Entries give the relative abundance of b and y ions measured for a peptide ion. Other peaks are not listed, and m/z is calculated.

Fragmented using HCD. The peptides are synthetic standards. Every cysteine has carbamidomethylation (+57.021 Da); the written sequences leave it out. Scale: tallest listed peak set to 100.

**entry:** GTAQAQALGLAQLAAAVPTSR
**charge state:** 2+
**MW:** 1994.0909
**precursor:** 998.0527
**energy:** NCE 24
159.076; 1% b2+
175.119; 2% y1+
262.151; 1% y2+
358.172; 4% b4+
363.199; 2% y3+
429.209; 6% b5+
460.251; 100% y4+
557.268; 5% b6+
559.320; 20% y5+
628.305; 9% b7+
630.357; 15% y6+
701.394; 18% y7+
741.389; 13% b8+
772.431; 14% y8+
783.952; 2% y16++
798.410; 4% b9+
883.500; 2% y18++
885.515; 10% y9+
911.495; 9% b10+
982.532; 6% b11+
1013.574; 14% y10+
1084.611; 25% y11+
1110.590; 4% b12+
1197.695; 9% y12+
1223.674; 5% b13+
1254.716; 38% y13+
1294.711; 4% b14+
1365.749; 4% b15+
1367.801; 19% y14+
1436.786; 6% b16+
1438.838; 13% y15+
1535.854; 11% b17+
1566.896; 5% y16+
1637.933; 3% y17+

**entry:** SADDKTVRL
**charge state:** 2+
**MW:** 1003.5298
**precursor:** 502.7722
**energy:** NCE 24
159.076; 32% b2+
274.103; 19% b3+
288.203; 8% y2+
308.711; 8% y5++
366.224; 48% y6++
387.271; 12% y3+
389.130; 26% b4+
423.738; 100% y7++
437.225; 33% b8++
459.256; 30% y8++
488.319; 57% y4+
517.225; 7% b5+
616.414; 35% y5+
618.273; 5% b6+
717.341; 4% b7+
731.441; 29% y6+
846.468; 41% y7+

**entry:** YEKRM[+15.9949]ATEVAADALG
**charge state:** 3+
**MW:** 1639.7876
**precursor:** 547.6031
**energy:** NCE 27
189.123; 12% y2+
293.113; 2% b2+
513.240; 1% b8++
562.774; 11% b9++
598.292; 22% b10++
633.811; 17% b11++
691.324; 100% b12++
726.843; 75% b13++
1124.541; 2% b9+

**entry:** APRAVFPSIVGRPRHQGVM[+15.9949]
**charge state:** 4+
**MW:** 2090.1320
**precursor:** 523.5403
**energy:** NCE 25
166.053; 65% y1+
169.097; 43% b2+
265.122; 6% y2+
321.690; 17% b6++
322.143; 4% y3+
370.216; 20% b7++
413.732; 11% b8++
483.930; 100% y13+++
495.304; 40% b5+
498.761; 6% y8++
527.272; 17% y9++
532.952; 10% y14+++
548.319; 6% b11++
576.806; 39% y10++
609.680; 15% b17+++
633.348; 34% y11++
642.372; 70% b6+
642.703; 37% b18+++
676.864; 67% y12++
725.391; 95% y13++
826.457; 8% b8+

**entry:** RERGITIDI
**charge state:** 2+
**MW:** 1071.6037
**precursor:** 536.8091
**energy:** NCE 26
132.102; 1% y1+
247.129; 4% y2+
286.151; 3% b2+
306.682; 1% b5++
357.206; 2% b6++
413.748; 4% b7++
442.252; 1% b3+
471.262; 100% b8++
787.467; 3% y7+

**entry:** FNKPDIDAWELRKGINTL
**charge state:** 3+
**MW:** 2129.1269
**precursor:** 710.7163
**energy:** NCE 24
132.102; 4% y1+
233.150; 4% y2+
262.119; 17% b2+
347.193; 1% y3+
390.214; 8% b3+
451.224; 1% b8++
457.793; 3% y8++
487.266; 1% b4+
522.314; 1% y9++
544.264; 1% b9++
602.293; 2% b5+
645.393; 3% y6+
650.872; 8% y11++
708.386; 2% y12++
743.378; 1% b12++
764.928; 5% y13++
801.494; 2% y7+
807.425; 1% b13++
822.441; 4% y14++
830.404; 3% b7+
870.968; 100% y15++
892.478; 2% b15++
901.441; 2% b8+
914.578; 2% y8+
935.015; 13% y16++
949.500; 1% b16++
992.037; 2% y17++
1043.621; 2% y9+
1229.700; 1% y10+

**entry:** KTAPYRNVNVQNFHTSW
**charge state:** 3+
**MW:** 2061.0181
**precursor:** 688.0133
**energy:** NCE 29
205.097; 100% y1+
230.150; 25% b2+
292.129; 47% y2+
301.187; 19% b3+
359.206; 2% b6++
393.177; 14% y3+
396.177; 1% y6++
416.227; 3% b7++
460.206; 2% y7++
465.761; 9% b8++
522.783; 20% b9++
530.236; 36% y4+
561.303; 2% b5+
572.317; 16% b10++
636.346; 11% b11++
677.304; 14% y5+
693.368; 28% b12++
717.404; 2% b6+
766.902; 28% b13++
791.347; 14% y6+
831.447; 2% b7+
832.900; 5% y13++
835.432; 27% b14++
881.426; 78% y14++
885.955; 13% b15++
916.945; 69% y15++
919.406; 23% y7+
929.471; 3% b16++
967.469; 82% y16++
1018.474; 8% y8+
1132.517; 4% y9+

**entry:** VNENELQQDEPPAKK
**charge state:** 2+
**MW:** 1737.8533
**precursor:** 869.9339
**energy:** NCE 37
147.113; 3% y1+
214.119; 15% b2+
275.208; 6% y2+
343.161; 9% b3+
346.245; 5% y3+
443.298; 18% y4+
540.350; 100% y5+
586.247; 7% b5+
669.393; 9% y6+
784.420; 11% y7+
912.479; 7% y8+
1040.537; 9% y9+
1153.621; 11% y10+
1282.664; 2% y11+
1396.707; 3% y12+

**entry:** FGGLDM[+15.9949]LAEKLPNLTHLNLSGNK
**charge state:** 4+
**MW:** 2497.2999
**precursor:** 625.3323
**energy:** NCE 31
131.081; 3% y2++
147.113; 28% y1+
205.097; 77% b2+
261.156; 14% y2+
262.119; 49% b3+
318.177; 15% y3+
405.209; 20% y4+
441.743; 36% y8++
492.267; 21% y9++
518.293; 7% y5+
548.809; 12% y10++
583.660; 8% y16+++
605.831; 9% y11++
621.355; 11% y17+++
632.336; 38% y6+
637.265; 7% b6+
654.357; 100% y12++
670.366; 32% y18+++
708.709; 51% y19+++
710.899; 30% y13++
745.420; 38% y7+
746.724; 18% b21+++
750.349; 7% b7+
758.397; 5% b14++
765.411; 37% y21+++
774.946; 21% y14++
784.418; 97% y22+++
784.739; 98% b22+++
839.468; 19% y15++
874.986; 42% y16++
882.479; 35% y8+
931.528; 19% y17++
983.527; 28% y9+
1062.560; 11% y19++
1096.611; 9% y10+

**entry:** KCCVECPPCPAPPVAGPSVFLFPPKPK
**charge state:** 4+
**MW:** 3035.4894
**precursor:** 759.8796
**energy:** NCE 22
147.113; 1% y1+
244.166; 2% y2+
283.687; 1% y5++
289.133; 2% b2+
419.156; 7% b6++
449.164; 1% b3+
467.683; 12% b7++
516.209; 9% b8++
548.232; 4% b4+
559.996; 45% y16+++
566.366; 7% y5+
596.224; 41% b9++
616.026; 23% y18+++
628.874; 1% y11++
644.751; 2% b10++
677.275; 10% b5+
680.269; 32% b11++
701.720; 2% y20+++
713.434; 2% y6+
728.796; 2% b12++
734.071; 43% y21+++
787.415; 4% y22+++
790.964; 10% y15++
837.305; 44% b6+
839.490; 100% y16++
875.009; 3% y17++
923.535; 95% y18++
934.358; 2% b7+
1003.550; 4% y19++
1052.077; 7% y20++
1191.441; 8% b9+
1313.762; 1% y12+
1359.531; 6% b11+

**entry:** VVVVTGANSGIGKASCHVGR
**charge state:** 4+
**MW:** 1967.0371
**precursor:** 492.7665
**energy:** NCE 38
175.119; 16% y1+
199.144; 100% b2+
232.140; 24% y2+
234.638; 3% y4++
298.213; 15% b3+
324.500; 1% y9+++
331.209; 16% y3+
358.169; 3% y6++
362.194; 1% y10+++
393.687; 6% y7++
410.212; 1% y12+++
457.735; 9% y8++
468.268; 16% y4+
486.246; 30% y9++
524.595; 1% y16+++
542.788; 9% y10++
571.298; 18% y11++
614.814; 24% y12++
628.298; 13% y5+
671.836; 19% y13++
707.354; 8% y14++
715.330; 40% y6+
735.865; 20% y15++
786.368; 82% y7+
835.923; 3% y17++
914.463; 11% y8+
971.484; 66% y9+
1084.568; 8% y10+
1141.589; 14% y11+
1228.621; 6% y12+
1342.664; 1% y13+